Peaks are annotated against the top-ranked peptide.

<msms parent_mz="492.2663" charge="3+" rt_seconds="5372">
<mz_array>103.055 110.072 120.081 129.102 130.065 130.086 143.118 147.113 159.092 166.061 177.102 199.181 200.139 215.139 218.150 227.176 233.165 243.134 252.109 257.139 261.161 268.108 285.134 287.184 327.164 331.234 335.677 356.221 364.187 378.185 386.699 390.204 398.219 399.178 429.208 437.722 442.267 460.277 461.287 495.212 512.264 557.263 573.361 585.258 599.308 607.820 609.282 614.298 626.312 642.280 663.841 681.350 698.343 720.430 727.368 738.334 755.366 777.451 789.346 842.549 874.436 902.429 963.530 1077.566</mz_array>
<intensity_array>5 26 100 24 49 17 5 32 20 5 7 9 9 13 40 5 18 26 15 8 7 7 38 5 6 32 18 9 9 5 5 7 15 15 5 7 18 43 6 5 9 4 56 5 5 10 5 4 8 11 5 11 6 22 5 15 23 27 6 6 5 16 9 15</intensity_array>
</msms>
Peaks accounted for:
imm H 110.072
imm F 120.081
y1-18 129.102
y1-17 130.086
y1 147.113
imm W 159.092
y2-18 200.139
int LE-28 215.139
y2 218.150
a2 233.165
int LE 243.134
int HN 252.109
int FH-28 257.139
b2 261.161
int FH 285.134
y5^2 287.184
y3 331.234
int LEL 356.221
b6^2 378.185
int FLE 390.204
b3 398.219
int FHN 399.178
y4-18 442.267
y4 460.277
int HNWG 495.212
b4 512.264
y5 573.361
int FHNW 585.258
y10-17^2 599.308
y10^2 607.820
y11^2 681.350
b5 698.343
y6 720.430
a6 727.368
b6-17 738.334
b6 755.366
y7 777.451
a7 874.436
b7 902.429
y8 963.530
y9 1077.566
Putative peptide: IFHNWGFLELAK - 0.99
Mods: none; Calculated monoisotopic mass: 1473.7769 Da; Intensity explained: 80%; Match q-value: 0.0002; Source protein: Bacterioferritin (bfr, A0A3G8M880); Residues: 31-42; Precursor neutral mass: 1473.777 Da

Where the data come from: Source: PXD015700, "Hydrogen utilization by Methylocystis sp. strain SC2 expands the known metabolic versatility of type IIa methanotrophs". Organism(s): Methylocystis hydrogenophila. The study tests whether the type IIa methanotroph Methylocystis sp. strain SC2 can use hydrogen together with methane to raise biomass and protein yield. Cultures were grown at different CH4/O2 ratios with or without added H2, and their proteomes were compared by label-free proteomics. The sample: strain: SC2; material: cells. The protease here was trypsin. Instrument of acquisition: Q Exactive.